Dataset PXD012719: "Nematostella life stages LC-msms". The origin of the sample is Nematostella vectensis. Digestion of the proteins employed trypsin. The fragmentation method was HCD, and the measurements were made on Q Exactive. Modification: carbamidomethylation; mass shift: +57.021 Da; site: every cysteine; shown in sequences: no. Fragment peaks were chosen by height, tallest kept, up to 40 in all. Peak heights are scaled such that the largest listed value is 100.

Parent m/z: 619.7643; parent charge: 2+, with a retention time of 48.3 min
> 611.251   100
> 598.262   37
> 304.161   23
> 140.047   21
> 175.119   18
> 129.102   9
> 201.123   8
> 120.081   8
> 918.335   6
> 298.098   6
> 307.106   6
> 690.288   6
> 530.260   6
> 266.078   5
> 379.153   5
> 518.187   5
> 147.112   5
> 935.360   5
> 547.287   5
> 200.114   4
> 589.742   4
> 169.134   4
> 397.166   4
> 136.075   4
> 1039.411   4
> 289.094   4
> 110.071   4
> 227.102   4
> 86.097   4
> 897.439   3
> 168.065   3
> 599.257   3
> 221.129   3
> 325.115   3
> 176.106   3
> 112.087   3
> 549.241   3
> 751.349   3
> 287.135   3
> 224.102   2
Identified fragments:
  175.119 y_1
  304.161 y_2
  530.260 y_4
  690.288 y_5
  1039.411 y_8
  200.114 b_1
  549.241 b_4
  935.360 b_7
  287.135 y_2-NH3
  918.335 b_7-NH3
  611.251 precursor-NH3²⁺
  227.102 PE internal
  112.087 immonium R-NH3
  136.075 immonium Y
Candidate sequences:
* [Carbamyl]-RGYECPEER - 85%
* anything else - 15%
Modifications: carbamylation on the N-terminus
Elemental formula: C49H75N17O19S
Calculated monoisotopic mass: 1237.5146 Da
Cleavages seen: 5 of 8
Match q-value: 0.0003